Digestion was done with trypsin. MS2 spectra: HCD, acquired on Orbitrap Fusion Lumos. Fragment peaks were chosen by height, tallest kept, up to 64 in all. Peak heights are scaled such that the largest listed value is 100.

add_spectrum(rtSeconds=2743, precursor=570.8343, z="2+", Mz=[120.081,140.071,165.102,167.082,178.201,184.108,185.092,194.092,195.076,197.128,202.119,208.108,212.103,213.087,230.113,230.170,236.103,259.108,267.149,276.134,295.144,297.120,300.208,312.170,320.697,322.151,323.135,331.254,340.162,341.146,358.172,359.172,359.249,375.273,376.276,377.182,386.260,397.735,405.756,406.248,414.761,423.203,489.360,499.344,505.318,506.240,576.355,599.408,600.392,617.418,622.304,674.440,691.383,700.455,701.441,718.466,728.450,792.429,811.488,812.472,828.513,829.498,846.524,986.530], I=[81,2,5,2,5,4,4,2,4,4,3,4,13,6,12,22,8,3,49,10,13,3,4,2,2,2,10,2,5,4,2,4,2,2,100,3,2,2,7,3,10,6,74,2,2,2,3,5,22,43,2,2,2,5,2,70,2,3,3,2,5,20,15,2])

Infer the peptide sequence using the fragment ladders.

The precursor's neutral mass is 1139.654 Da, given m/z 570.8343 and charge 2+.

y ladder (C-terminus first), start = water + proton (19.018):
y1 376.276: +357.258 = K(+229.16)
y2 489.360: +113.084 = L/I
y3 617.418: +128.058 = Q
y4 718.466: +101.048 = T
y5 846.524: +128.058 = Q
From the final y ion to the whole peptide (MH+): 294.14 = maybe F + F

b series read N-terminus first; origin at a proton (1.007):
b2 295.144: +294.137 = maybe F + F
b3 423.203: +128.059 = Q

From these steps alone: [gap 294.137]QTQLK(+229.16). L stands for leucine or isoleucine, which have the same mass.

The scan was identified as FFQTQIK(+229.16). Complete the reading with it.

294.137 Da is FF, whose residues add up to 294.137.
Calculated mass 1139.654 Da; observed 1139.654 Da.

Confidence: 0.99
Assigned peaks: 376.276 (y1), 489.360 (y2), 617.418 (y3), 718.466 (y4), 846.524 (y5), 295.144 (b2), 423.203 (b3), 359.249 (y1-NH3), 599.408 (y3-H2O), 600.392 (y3-NH3), 700.455 (y4-H2O), 701.441 (y4-NH3), 828.513 (y5-H2O), 829.498 (y5-NH3), 414.761 (y5-H2O^2), 506.240 (b4-H2O), 267.149 (a2), 202.119 (int QT-CO), 212.103 (int QT-H2O), 230.113 (int QT), 276.134 (int FQ), 340.162 (int QTQ-H2O), 358.172 (int QTQ), 359.172 (int FQT-H2O), 377.182 (int FQT), 120.081 (imm(F)), 230.170 (cleaved tag)